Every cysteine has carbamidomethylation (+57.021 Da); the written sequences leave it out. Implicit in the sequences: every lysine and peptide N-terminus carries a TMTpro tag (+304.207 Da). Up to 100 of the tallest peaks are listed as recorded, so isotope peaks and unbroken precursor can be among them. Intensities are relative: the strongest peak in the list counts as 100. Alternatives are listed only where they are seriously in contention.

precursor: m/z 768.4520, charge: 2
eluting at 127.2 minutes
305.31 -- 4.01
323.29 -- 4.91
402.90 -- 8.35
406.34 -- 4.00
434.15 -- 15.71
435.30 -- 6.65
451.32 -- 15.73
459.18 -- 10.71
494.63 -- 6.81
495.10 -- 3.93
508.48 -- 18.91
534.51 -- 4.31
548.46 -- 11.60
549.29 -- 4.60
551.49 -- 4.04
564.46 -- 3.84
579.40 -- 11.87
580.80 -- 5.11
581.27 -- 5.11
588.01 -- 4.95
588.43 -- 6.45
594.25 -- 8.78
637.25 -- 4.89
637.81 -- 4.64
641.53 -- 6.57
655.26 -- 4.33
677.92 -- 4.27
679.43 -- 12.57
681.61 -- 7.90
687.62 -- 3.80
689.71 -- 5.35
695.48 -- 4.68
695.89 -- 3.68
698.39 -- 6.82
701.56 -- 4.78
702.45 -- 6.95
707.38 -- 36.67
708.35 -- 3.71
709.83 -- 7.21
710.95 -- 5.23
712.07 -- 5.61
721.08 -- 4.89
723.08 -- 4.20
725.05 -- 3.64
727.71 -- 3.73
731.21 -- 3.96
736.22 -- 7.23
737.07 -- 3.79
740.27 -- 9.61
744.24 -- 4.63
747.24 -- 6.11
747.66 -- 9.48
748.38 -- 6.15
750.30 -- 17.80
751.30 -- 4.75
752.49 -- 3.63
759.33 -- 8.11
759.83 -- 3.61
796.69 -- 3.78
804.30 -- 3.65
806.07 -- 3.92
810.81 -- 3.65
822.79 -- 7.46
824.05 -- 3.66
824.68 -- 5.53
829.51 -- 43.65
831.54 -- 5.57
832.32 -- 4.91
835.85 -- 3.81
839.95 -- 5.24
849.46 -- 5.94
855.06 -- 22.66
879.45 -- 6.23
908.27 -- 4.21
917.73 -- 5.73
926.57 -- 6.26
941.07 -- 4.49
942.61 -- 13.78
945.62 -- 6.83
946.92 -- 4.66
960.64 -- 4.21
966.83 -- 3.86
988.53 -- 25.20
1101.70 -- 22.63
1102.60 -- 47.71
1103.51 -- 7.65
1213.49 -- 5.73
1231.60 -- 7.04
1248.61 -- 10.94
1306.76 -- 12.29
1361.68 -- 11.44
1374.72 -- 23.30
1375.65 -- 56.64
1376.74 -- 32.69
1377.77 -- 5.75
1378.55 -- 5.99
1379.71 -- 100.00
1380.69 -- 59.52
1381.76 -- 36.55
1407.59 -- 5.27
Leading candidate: ECLPLAIFLR
P(correct): 0.99
Alternatives: none
Theoretical neutral mass: 1534.8866 Da | Intensity explained: 27% | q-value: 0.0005 | Taxon: Mus musculus
Annotated peaks: 406.34 is a(1), 434.15 is b(1), 548.46 is y(4), 549.29 is y(4) isotope, 594.25 is b(2), 679.43 is a(3), 707.38 is b(3), 708.35 is b(3) isotope, 759.33 is precursor-H2O^2+, 804.30 is b(4), 829.51 is y(7), 942.61 is y(8), 988.53 is b(6), 1101.70 is b(7), 1102.60 is y(9), 1103.51 is y(9) isotope, 1248.61 is b(8), 1361.68 is b(9)

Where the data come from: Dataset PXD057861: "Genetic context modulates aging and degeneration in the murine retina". Taxon: Mus musculus. Proteins were proteolysed with trypsin. The instrument was Orbitrap Eclipse, and the fragmentation method was CID. Low-resolution MS/MS; allow 0.5 m/z on fragment masses.